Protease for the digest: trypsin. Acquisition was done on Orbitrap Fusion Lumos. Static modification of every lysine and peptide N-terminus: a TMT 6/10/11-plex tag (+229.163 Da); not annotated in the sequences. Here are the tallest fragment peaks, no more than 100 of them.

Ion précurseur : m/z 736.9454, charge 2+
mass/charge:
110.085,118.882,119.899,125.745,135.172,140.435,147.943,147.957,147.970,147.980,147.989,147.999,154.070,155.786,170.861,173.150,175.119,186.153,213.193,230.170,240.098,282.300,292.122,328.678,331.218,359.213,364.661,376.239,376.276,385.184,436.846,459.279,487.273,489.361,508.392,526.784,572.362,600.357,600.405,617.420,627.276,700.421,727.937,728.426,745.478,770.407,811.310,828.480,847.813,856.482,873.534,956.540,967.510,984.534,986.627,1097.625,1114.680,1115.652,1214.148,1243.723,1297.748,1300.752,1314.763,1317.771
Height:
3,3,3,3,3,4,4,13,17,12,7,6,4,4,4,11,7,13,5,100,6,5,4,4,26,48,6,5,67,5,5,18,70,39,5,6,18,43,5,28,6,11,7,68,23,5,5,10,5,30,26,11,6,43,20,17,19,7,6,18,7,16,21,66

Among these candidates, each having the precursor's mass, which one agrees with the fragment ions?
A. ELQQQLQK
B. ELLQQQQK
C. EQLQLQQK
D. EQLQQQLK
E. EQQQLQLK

Answer: D
Tally of matched b and y ions: 10 for A, 4 for B, 10 for C, 13 for D and 10 for E.

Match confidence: very high, 99%
Fragment matches:
intact tag 230.170
b2 487.273
y1 376.276
b1 359.213
b3 600.357
b6 984.534
y2 489.361
b5 856.482
y3 617.420
y5 873.534
a1 331.218
y4 745.478
y6 986.627
y7 1114.680
a3 572.362
a2 459.279
b7 1097.625
a6 956.540
a5 828.480
parent-H2O²⁺ 727.937
b6-NH3 967.510
int(QQQ) 385.184